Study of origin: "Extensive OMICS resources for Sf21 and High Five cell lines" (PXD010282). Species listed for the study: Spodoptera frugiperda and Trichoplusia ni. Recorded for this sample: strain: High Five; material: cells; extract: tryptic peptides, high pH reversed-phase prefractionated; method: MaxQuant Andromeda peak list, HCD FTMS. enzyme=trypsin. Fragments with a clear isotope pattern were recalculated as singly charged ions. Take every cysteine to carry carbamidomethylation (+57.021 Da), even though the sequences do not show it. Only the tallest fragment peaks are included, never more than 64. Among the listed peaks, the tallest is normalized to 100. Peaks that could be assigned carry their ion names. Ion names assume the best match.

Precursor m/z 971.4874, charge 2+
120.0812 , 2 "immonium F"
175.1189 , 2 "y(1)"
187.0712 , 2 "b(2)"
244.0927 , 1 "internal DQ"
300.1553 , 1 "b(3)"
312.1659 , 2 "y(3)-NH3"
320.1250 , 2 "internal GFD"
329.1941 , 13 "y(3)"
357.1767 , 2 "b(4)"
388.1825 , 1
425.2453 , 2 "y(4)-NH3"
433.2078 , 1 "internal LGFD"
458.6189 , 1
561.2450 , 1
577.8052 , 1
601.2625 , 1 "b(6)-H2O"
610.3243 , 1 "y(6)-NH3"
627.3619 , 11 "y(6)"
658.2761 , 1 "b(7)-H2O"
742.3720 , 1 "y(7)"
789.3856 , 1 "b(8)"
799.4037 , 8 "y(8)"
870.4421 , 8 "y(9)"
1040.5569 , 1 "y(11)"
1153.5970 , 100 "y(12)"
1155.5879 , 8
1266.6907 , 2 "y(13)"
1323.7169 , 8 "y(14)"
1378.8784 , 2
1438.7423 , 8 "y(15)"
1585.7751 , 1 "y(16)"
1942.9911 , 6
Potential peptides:
1. GELGFDGLP[+15.9949]GLAGDQGLPGR, highly likely, 90%
PTMs: oxidation on P9; Chemical formula: C84H132N24O29; Calculated mass: 1940.9592 Da; Mass error: +0.5 ppm; Share of listed intensity explained: 90%; Backbone bonds with an ion: 14 of 19; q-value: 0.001; Taxon: Trichoplusia ni; Order not shown by the fragments: G1-E2, G10-L11, Q15-L17, P18-G19